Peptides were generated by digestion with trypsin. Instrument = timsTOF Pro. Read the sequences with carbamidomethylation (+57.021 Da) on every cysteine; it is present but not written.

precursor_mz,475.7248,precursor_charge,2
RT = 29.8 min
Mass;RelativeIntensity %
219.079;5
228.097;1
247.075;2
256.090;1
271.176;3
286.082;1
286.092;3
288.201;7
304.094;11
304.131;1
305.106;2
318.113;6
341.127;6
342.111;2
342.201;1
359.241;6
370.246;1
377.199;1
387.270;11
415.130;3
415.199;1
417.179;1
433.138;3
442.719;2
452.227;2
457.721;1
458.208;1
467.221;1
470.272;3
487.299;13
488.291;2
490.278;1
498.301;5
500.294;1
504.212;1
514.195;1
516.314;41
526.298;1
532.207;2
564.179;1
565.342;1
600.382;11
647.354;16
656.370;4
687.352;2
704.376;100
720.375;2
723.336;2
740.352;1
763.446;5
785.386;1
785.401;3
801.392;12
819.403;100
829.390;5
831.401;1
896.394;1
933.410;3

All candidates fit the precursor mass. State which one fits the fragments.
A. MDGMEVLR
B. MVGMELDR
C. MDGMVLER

Final answer: A, MDGMEVLR.

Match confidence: very strong
What each peak is: 288.201: y2 | 387.270: y3 | 516.314: y4 | 647.354: y5 | 704.376: y6 | 819.403: y7 | 247.075: b2 | 304.094: b3 | 564.179: b5 | 271.176: y2-NH3 | 370.246: y3-NH3 | 498.301: y4-H2O | 687.352: y6-NH3 | 801.392: y7-H2O | 286.082: b3-H2O | 219.079: a2 | 318.113: GME internal | 342.201: EVL internal | 417.179: GMEV internal | 433.138: DGME internal